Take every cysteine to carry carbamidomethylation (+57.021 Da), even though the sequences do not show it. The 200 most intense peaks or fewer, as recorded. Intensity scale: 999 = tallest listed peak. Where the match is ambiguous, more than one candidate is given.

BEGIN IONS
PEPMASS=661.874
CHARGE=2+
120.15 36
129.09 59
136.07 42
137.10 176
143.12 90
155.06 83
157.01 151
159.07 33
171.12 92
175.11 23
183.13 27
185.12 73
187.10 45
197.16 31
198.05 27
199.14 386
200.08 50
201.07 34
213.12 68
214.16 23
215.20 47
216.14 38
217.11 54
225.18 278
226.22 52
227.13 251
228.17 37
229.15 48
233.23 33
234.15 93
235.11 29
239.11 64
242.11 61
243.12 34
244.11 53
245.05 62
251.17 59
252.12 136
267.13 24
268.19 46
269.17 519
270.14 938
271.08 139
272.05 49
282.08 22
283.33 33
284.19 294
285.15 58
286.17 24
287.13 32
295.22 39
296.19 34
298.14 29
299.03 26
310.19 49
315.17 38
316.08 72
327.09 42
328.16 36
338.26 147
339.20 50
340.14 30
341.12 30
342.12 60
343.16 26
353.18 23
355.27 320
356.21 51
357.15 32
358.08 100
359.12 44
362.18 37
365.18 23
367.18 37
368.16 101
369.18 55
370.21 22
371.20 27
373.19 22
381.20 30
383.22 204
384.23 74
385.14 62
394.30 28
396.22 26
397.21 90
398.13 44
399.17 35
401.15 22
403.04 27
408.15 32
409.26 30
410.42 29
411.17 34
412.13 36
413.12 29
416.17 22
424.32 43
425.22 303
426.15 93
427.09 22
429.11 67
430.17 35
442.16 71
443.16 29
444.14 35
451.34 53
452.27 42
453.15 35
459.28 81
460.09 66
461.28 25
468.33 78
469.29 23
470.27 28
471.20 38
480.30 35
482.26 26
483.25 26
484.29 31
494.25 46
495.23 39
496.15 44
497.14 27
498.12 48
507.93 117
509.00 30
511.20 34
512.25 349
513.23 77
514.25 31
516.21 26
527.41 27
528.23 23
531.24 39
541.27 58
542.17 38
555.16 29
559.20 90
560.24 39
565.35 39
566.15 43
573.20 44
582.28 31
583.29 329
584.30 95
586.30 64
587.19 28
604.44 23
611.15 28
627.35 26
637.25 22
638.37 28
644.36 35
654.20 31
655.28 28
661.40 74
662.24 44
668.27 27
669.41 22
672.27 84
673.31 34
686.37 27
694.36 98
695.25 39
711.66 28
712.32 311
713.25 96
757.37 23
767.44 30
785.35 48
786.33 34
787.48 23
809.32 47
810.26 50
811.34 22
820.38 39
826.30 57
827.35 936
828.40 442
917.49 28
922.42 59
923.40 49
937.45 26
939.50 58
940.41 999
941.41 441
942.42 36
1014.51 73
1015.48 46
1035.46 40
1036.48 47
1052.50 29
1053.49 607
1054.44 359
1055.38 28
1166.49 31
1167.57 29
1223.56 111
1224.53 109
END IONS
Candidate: VGILLDEASGVNK(+8.01)
Probability correct: 99%
Not ruled out: none in contention
Matched intensity: 50%
Organism: Homo sapiens
Neutral mass: 1321.733 Da
Residues the ladder does not order: none
Ions assigned: 940.41 = y9, 270.14 = b3, 827.35 = y8, 1053.49 = y10, 269.17 = y2, 828.40 = y8 13C, 941.41 = y9 13C, 512.25 = y5, 583.29 = y6, 355.27 = a4, 712.32 = y7, 425.22 = y4, 383.22 = b4, 137.10 = y1-H2O, 157.01 = b2, 252.12 = b3-H2O or y2-NH3, 1223.56 = y12, 368.16 = y3, 694.36 = y7-H2O, 713.25 = y7 13C, 584.30 = y6 13C, 426.15 = y4 13C, 155.06 = y1, 468.33 = a5, 513.23 = y5 13C, 384.23 = b4 13C, 242.11 = a3, 129.09 = a2, 922.42 = y9-H2O, 809.32 = y8-H2O, 494.25 = y5-H2O, 937.45 = b10-H2O, 365.18 = b4-H2O

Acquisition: The sample under study is from Homo sapiens. Acquisition was done on Orbitrap Fusion. Fragment tolerance: 0.5 m/z.